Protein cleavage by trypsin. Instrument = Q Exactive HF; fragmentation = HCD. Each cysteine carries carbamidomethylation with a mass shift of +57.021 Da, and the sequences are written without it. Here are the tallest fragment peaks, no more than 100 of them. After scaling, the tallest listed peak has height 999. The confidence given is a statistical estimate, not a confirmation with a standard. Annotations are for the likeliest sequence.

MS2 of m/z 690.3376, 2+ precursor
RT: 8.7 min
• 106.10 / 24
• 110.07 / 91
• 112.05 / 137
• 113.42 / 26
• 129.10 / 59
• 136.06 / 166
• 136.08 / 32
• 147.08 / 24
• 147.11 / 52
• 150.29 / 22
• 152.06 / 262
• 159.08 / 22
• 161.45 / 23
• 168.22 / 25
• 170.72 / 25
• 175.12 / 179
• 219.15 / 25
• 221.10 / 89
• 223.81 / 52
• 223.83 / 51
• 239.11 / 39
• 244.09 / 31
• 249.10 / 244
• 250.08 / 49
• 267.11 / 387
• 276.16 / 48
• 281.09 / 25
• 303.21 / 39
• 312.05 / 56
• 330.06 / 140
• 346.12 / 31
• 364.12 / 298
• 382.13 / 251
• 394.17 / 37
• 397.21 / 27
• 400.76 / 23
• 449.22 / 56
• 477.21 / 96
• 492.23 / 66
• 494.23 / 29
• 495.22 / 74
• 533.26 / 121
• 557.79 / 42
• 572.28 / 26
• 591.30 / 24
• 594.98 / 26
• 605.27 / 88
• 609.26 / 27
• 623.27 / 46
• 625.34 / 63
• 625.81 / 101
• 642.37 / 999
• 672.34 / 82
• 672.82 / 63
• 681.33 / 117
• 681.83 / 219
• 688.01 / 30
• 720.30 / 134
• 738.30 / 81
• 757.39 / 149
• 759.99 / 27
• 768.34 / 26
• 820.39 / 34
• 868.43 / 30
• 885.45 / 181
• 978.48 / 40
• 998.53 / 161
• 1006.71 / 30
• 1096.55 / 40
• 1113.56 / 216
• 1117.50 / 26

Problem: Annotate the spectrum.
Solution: y_1 +R 175.12; y_2 +K 303.21; y_5 +PQN 642.37; y_6 +D 757.39; y_7 +Q 885.45; y_8 +L 998.53; y_9 +D 1113.56; y_10(2+) +H 625.81; b_2 +EH 267.11; b_3 +D 382.13; b_4 +L 495.22; b_5 +Q 623.27; b_6 +D 738.30; y_5-NH3 625.34; y_7-NH3 868.43; b_2-H2O 249.10; b_3-H2O 364.12; b_4-H2O 477.21; b_5-H2O 605.27; b_6-H2O 720.30; a_2 239.11; p-H2O(2+) 681.33; internal QD 244.09; internal HDLQ 494.23; immonium H 110.07

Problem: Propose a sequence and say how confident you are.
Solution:
- EHDLQDPQNKR [almost certain, 99%]

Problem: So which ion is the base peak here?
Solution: m/z 642.37 is y_5: the last 5 residues (PQNKR), charge 1+.

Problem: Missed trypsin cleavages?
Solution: The chain stayed uncut after K10, which makes 1.

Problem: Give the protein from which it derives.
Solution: (thale cress) hypothetical protein (At4g34290, A0A178UX40, Arabidopsis thaliana), residues 102 to 112; number of other genes with the same peptide: 6.

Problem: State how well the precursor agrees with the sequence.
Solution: The theoretical m/z is 690.3367, which gives an error of +1.2 ppm.